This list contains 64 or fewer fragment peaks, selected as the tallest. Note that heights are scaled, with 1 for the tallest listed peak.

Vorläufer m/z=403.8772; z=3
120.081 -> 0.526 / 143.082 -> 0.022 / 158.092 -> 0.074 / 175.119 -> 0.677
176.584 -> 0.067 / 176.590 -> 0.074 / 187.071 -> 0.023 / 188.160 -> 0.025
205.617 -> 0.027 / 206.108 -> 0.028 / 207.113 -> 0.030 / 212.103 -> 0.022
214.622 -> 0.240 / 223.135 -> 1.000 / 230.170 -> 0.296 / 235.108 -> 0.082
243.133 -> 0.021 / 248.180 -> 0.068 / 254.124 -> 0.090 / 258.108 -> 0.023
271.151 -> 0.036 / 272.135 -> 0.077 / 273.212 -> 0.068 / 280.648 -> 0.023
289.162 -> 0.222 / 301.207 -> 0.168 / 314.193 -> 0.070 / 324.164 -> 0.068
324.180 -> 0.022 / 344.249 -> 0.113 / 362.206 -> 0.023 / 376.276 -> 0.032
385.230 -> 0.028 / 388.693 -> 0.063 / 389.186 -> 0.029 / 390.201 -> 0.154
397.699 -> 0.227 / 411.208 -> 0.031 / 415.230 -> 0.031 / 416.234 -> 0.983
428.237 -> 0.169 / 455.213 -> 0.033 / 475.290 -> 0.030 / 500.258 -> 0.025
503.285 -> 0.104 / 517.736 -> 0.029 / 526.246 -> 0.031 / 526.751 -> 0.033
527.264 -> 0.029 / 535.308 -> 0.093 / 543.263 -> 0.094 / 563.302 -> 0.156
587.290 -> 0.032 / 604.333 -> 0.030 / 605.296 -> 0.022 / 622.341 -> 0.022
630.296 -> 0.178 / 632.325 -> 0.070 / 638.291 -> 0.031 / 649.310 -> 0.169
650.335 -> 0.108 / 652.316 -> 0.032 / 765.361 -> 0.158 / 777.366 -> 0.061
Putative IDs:
1. [+229.1629]-ADFSDNRR, probability 99%
Modified residues: a TMT 6/10/11-plex tag on the N-terminus; Chemical formula: C47[13C]4H81N16[15N]O17; Precursor error: -0.3 ppm; Explained intensity: 77%; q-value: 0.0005; Source protein: Beta-glucuronidase (GUSB, P08236); Measured neutral mass: 1208.610 Da
Fragment ions: y1 = 175.119 | y3 2+ = 223.135 | y4 2+ = 280.648 | y5 2+ = 324.164 | y6 2+ = 397.699 | y7 2+ = 455.213 | b1 = 301.207 | b2 = 416.234 | b3 = 563.302 | b4 = 650.335 | b5 = 765.361 | y1-NH3 = 158.092 | y2-NH3 = 314.193 | y3-NH3 = 428.237 | y3-NH3 2+ = 214.622 | y4-NH3 = 543.263 | y4-NH3 2+ = 272.135 | y5-NH3 = 630.296 | y6-NH3 = 777.366 | y6-H2O 2+ = 388.693 | y6-NH3 2+ = 389.186 | b4-H2O = 632.325 | a1 = 273.212 | a3 = 535.308 | a4 = 622.341 | internal FS-CO = 207.113 | internal FS = 235.108 | internal NR = 271.151 | imm(F) = 120.081 | cleaved tag = 230.170

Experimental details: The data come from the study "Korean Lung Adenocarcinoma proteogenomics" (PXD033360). Organism of origin: Homo sapiens. Recorded for this sample: material: lung tissue; clinical group: never-smoker lung adenocarcinoma without EGFR or ALK alteration; extract: tryptic peptides, high-pH reversed-phase fraction, global proteome; fraction: 2. Protein digestion was performed with trypsin. Tandem mass spectra were obtained on Q Exactive by means of HCD fragmentation.